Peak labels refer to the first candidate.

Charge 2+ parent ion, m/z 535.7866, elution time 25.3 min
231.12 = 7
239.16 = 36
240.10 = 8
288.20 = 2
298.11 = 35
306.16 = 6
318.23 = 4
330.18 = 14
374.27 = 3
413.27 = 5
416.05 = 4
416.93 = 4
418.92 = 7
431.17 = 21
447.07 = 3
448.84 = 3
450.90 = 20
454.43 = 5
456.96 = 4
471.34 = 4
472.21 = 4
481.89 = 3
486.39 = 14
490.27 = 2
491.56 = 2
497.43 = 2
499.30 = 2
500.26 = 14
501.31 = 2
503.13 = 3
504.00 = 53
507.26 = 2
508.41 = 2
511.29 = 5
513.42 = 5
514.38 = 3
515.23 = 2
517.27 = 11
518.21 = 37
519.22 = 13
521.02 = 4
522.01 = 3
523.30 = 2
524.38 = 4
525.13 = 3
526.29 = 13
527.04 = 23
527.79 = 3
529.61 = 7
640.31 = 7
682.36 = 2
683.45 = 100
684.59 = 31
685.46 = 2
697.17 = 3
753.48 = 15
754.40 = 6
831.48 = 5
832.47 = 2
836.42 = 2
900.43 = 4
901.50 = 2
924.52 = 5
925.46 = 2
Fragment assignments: 374.27 -> y3; 511.29 -> y4; 640.31 -> y5; 753.48 -> y6; 900.43 -> y7; 450.90 -> y7++; 486.39 -> y8++; 318.23 -> b3; 431.17 -> b4; 924.52 -> b8; 413.27 -> b4-H2O; 527.04 -> p-H2O++; 754.40 -> y6 isotope; 901.50 -> y7 isotope; 925.46 -> b8 isotope
Rank 1: VAM[Oxidation]LEHNLK (prob. 99%)
Calculated mass: 1069.5590 Da; Share of listed intensity explained: 22%; Cleavages seen: 7 of 8; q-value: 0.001; Protein match: Fumarate hydratase class II (fumC, Q8X769); Location: 205-213; Protein's organism: Escherichia coli; Precursor neutral mass: 1069.559 Da; Order not fixed by the main ion series: N7-L8

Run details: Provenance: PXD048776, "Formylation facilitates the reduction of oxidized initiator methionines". In terms of species, the sample is from Escherichia coli. Sample details: method: C18 nanoLC, Orbitrap Fusion Lumos, positive mode, DDA CID. Enzyme: trypsin. These are CID spectra. Fragment tolerance: 0.5 m/z.